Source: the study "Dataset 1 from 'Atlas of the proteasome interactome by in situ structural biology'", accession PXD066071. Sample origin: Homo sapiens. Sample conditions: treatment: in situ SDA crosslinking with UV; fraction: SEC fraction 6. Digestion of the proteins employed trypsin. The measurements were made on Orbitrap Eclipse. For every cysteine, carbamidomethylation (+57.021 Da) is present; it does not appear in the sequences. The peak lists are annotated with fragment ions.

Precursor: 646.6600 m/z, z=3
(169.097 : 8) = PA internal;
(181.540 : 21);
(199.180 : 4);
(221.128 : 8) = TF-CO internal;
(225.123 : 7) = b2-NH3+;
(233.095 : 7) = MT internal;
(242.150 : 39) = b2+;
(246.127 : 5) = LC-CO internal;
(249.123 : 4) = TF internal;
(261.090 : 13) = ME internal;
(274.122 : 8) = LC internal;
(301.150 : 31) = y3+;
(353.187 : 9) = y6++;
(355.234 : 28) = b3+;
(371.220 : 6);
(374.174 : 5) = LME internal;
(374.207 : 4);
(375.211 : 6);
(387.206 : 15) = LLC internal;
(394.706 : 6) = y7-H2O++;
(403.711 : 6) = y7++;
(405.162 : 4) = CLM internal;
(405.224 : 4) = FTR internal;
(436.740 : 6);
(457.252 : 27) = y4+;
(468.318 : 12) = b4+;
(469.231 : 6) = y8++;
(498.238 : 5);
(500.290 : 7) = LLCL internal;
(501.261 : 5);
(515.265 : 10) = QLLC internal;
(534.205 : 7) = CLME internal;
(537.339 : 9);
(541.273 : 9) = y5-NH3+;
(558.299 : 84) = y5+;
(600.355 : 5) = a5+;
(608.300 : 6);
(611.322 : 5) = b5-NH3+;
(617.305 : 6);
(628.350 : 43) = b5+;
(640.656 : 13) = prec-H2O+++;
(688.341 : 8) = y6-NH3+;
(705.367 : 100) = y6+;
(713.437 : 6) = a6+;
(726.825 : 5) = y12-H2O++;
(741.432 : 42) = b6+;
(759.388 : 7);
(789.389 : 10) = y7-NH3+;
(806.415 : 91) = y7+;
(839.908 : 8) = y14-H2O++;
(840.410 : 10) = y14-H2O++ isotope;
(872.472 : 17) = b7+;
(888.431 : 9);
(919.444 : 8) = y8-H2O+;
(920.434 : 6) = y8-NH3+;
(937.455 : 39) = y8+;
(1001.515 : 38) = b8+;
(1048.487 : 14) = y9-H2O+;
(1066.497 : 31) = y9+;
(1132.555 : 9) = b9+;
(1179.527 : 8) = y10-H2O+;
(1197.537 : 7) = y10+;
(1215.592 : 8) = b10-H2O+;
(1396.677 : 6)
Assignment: IQLLCLMEMTFTRPAN (near certain, 99%)
Modified residues: only the fixed ones; Mass error: +0.5 ppm; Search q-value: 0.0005; Source protein: 26S proteasome non-ATPase regulatory subunit 13 (PSMD13, Q9UNM6); Specificity: one end was not made by the enzyme; Residues the ladder does not order: I1-Q2, P14-N16